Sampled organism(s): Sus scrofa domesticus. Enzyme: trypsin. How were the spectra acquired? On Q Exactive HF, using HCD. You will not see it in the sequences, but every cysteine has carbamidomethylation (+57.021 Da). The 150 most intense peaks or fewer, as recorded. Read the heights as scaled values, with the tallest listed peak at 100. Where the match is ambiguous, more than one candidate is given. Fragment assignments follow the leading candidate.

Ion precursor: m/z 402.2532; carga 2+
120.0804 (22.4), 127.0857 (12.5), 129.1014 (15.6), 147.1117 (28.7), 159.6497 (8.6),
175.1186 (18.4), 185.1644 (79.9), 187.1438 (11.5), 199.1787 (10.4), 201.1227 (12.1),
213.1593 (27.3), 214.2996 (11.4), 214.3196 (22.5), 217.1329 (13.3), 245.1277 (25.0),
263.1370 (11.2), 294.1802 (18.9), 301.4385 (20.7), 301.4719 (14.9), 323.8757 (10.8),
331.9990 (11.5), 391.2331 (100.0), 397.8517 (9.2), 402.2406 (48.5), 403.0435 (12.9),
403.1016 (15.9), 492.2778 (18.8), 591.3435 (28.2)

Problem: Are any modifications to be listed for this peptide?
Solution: None.

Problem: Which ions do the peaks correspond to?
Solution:
- imm. F, 120.0804
- y1-H2O, 129.1014
- y1, 147.1117
- a2, 185.1644
- VT internal, 201.1227
- b2, 213.1593
- PF-CO internal, 217.1329
- PF internal, 245.1277
- y2, 294.1802
- y3, 391.2331
- y4, 492.2778
- y5, 591.3435

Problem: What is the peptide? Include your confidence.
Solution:
1. LVVTPFK 0.99